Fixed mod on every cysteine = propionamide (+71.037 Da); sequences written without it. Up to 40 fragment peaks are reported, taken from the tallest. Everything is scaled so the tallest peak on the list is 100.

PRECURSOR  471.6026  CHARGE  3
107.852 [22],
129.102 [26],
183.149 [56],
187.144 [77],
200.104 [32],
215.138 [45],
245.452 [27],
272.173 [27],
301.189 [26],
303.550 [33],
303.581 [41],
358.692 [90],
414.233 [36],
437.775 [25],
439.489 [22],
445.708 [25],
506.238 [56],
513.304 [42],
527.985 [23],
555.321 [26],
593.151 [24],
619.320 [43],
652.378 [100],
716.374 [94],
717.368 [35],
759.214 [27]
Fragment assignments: 187.144 -> a(2), 200.104 -> int AQ, 215.138 -> b(2), 272.173 -> y(2), 358.692 -> y(6)^2+, 414.233 -> b(4), 506.238 -> y(4), 513.304 -> b(5), 555.321 -> y(5)-64, 619.320 -> y(5), 652.378 -> y(6)-64, 716.374 -> y(6)
Sequence: TLAQVLAPLM(ox)SPR
Conf.: 99%
Not ruled out: none close
Modifications: oxidation on M10
Precursor mass error: +0.2 ppm
Intensity explained: 62%
Bonds covered: 7 of 12
Protein match: Sepiapterin reductase (SPR, Q17QK8)
Location: 28-40
Taxon: Bos taurus
Observed mass: 1411.786 Da

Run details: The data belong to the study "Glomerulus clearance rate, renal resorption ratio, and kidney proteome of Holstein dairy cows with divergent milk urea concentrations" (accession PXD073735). Derived from Bos taurus. Sample conditions: strain: German Holstein; material: kidney cortex and medulla; medium: total mixed ration, 15% crude protein. The protein sample was treated with trypsin for digestion. The mass spectrometer was Q Exactive HF.